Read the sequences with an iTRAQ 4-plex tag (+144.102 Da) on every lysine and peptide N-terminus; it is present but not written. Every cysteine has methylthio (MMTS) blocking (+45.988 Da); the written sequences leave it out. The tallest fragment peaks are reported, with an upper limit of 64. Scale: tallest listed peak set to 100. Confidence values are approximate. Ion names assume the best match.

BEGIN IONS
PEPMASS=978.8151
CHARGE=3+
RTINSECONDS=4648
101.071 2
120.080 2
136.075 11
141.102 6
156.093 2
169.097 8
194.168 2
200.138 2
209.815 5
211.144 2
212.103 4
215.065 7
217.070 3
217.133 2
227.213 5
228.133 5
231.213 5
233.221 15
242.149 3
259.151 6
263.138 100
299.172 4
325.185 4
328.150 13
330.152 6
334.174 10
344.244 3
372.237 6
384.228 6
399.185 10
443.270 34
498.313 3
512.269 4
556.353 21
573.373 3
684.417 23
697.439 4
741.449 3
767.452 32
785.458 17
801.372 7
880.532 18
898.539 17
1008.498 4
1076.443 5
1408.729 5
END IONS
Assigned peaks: 259.15 (b1+ +N) | 372.24 (b2+ +L) | 443.27 (b3+ +A) | 556.35 (b4+ +L) | 684.42 (b5+ +Q) | 785.46 (b6+ +T) | 898.54 (b7+ +L) | 767.45 (b6-H2O+) | 880.53 (b7-H2O+) | 1008.50 (b16-H2O++) | 344.24 (a2+) | 211.14 (int(LP)) | 242.15 (int(LQ)) | 263.14 (int(VY)) | 101.07 (imm. Q) | 136.08 (imm. Y)
Peptide: NLALQTLPRM(+15.99)CNVYIPPYCSTTIA, medium, 80%; alternatively something unlisted, very low, 20%

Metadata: Species listed for the study: Triticum aestivum and Triticum turgidum subsp. durum. Conditions of this sample: material: wholemeal flour (grain); extract: total extractable protein (50% 1-propanol, Tris-HCl, DTT), tryptic peptides; itraq mix: control cultivar (114, 116) and ATI-silenced line (115, 117). Protein cleavage by trypsin. The mass spectrometer was Q Exactive HF.